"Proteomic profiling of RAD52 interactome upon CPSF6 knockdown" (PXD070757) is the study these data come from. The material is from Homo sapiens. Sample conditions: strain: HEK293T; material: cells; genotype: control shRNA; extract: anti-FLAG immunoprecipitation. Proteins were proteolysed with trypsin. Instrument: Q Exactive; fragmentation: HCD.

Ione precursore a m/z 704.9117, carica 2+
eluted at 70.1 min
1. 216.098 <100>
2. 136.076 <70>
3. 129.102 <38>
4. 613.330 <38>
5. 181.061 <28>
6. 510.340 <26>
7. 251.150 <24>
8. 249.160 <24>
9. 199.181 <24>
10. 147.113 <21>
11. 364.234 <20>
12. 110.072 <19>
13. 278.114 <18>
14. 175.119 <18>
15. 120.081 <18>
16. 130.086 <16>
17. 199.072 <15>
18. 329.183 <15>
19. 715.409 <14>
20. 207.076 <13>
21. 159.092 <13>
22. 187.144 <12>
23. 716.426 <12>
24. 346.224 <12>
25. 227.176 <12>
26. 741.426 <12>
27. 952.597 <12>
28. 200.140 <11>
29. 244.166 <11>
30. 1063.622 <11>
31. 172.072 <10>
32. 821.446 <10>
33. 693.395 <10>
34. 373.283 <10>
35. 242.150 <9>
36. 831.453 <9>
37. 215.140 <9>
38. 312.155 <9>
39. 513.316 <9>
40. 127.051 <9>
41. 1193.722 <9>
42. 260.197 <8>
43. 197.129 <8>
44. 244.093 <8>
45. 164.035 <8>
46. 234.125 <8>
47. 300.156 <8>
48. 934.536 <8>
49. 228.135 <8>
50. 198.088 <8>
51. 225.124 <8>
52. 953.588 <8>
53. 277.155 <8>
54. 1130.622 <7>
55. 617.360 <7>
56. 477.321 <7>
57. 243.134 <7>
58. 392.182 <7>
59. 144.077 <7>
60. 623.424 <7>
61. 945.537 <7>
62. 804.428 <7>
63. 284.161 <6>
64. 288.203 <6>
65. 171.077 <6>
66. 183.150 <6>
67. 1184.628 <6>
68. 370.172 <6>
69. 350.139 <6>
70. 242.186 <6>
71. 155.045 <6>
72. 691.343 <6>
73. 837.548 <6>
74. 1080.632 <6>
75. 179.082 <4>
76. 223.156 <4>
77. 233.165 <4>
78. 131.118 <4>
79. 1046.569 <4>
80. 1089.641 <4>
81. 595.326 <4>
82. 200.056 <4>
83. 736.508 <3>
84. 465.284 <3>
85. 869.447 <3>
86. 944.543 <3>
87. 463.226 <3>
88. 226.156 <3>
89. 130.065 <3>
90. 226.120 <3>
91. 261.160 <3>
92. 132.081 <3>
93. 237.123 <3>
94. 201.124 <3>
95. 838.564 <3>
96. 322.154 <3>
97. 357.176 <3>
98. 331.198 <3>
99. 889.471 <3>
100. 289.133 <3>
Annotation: {"110.072": "imm H", "129.102": "y1-H2O", "130.086": "y1-NH3", "147.113": "y1", "198.088": "b2-H2O", "199.072": "b2-NH3", "216.098": "b2", "242.186": "y2-H2O", "260.197": "y2", "312.155": "b3-NH3", "329.183": "b3", "357.176": "int(LQD)", "364.234": "int(LIH)", "373.283": "y3", "465.284": "int(TLIH)", "477.321": "int(LIHL)", "510.340": "y4", "623.424": "y5", "736.508": "y6", "837.548": "y7", "1063.622": "y9-NH3", "1080.632": "y9", "1193.722": "y10"}
Putative IDs: {"SQLQDTLIHLIK": "99%"}
Intensity explained: 33% | Bonds covered: 9 of 11 | Source protein: mRNA-decapping enzyme 1A (DCP1A, Q9NPI6) | Residues: 545-556 | Species: Homo sapiens